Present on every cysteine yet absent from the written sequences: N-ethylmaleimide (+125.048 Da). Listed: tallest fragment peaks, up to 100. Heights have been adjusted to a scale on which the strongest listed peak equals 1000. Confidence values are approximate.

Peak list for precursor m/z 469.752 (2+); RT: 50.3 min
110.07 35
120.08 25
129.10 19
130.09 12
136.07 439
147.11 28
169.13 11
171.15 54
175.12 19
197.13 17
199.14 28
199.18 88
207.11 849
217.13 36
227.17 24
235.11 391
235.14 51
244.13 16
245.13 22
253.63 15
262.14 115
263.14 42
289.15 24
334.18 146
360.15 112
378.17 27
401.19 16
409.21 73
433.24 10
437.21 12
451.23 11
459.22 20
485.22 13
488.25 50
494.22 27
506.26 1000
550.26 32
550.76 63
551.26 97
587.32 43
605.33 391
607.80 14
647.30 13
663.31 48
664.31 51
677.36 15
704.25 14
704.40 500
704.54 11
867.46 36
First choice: AYVVPFDK (99%)
Modifications: none
Formula: C46H67N9O12
Share of listed intensity explained: 87%
Cleavages seen: 7 of 7
Observed mass: 937.489 Da
Fragment annotation: 147.11: y_1, 262.14: y_2, 409.21: y_3, 506.26: y_4, 253.63: y_4^2, 605.33: y_5, 704.40: y_6, 867.46: y_7, 235.11: b_2, 334.18: b_3, 433.24: b_4, 677.36: b_6, 129.10: y_1-H2O, 130.09: y_1-NH3, 244.13: y_2-H2O, 488.25: y_4-H2O, 587.32: y_5-H2O, 207.11: a_2, 169.13: int(VP-CO), 171.15: int(VV-CO), 197.13: int(VP), 199.14: int(VV), 217.13: int(PF-CO), 235.14: int(YV-CO), 245.13: int(PF), 263.14: int(YV), 360.15: int(PFD), 120.08: imm. F, 136.07: imm. Y

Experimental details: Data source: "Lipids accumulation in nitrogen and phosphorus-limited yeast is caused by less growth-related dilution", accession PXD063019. Organisms in this study: Yarrowia lipolytica and Rhodotorula toruloides. Digest: trypsin. Acquired with HCD fragmentation.